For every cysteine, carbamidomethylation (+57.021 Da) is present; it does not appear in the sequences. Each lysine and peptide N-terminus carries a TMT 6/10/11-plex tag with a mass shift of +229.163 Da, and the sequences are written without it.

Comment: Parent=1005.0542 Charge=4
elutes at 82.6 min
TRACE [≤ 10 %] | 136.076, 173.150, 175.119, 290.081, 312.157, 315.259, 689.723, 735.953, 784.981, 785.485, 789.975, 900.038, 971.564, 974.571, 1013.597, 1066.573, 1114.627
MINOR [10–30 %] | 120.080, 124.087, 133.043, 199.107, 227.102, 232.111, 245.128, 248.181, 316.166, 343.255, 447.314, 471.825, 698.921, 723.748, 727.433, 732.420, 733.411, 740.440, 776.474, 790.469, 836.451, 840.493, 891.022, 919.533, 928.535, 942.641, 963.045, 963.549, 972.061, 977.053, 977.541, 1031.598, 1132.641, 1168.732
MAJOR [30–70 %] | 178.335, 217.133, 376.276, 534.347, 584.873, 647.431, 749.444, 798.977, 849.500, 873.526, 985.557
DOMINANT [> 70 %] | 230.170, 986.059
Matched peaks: 376.276 = y(1) +K; 447.314 = y(2) +A; 534.347 = y(3) +S; 647.431 = y(4) +L; 776.474 = y(5) +E; 873.526 = y(6) +P; 974.571 = y(7) +T; 1031.598 = y(8) +G; 1132.641 = y(9) +T; 343.255 = b(1) +I; 942.641 = b(4) +IEK; 471.825 = b(4)++; 1168.732 = b(6) +PE; 584.873 = b(6)++; 698.921 = b(8)++ +PM; 749.444 = b(9)++ +T; 798.977 = b(10)++ +V; 849.500 = b(11)++ +T; 928.535 = b(13)++ +TG; 985.557 = b(14)++ +N; 1114.627 = y(9)-H2O; 740.440 = b(9)-H2O++; 789.975 = b(10)-H2O++; 790.469 = b(10)-NH3++; 840.493 = b(11)-H2O++; 891.022 = b(12)-H2O++; 919.533 = b(13)-H2O++; 977.053 = b(14)-NH3++; 315.259 = a(1); 199.107 = int. TP; 217.133 = int. PF-CO; 227.102 = int. PE; 245.128 = int. PF; 290.081 = int. EC; 316.166 = int. PFA; 120.080 = imm. F; 133.043 = imm. C(cam); 230.170 = whole tag; 986.059 = b(14)++ isotope
What it could be:
1. IIEKPEPMTVTTGNPFALECVVTGTPELSAK [high, 99%]
Elemental formula: C171[13C]12H301N38[15N]3O54S2
Theoretical neutral mass: 4016.1823 Da
Error: +1.4 ppm
Intensity explained: 76%
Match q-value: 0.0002
Organism: Homo sapiens
Neutral mass: 4016.188 Da

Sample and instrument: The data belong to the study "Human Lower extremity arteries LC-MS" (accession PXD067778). The sample was taken from Homo sapiens. Recorded for this sample: material: lower extremity artery. The digest was prepared with trypsin. Peptides were fragmented with HCD and the spectra were recorded on TripleTOF 5600.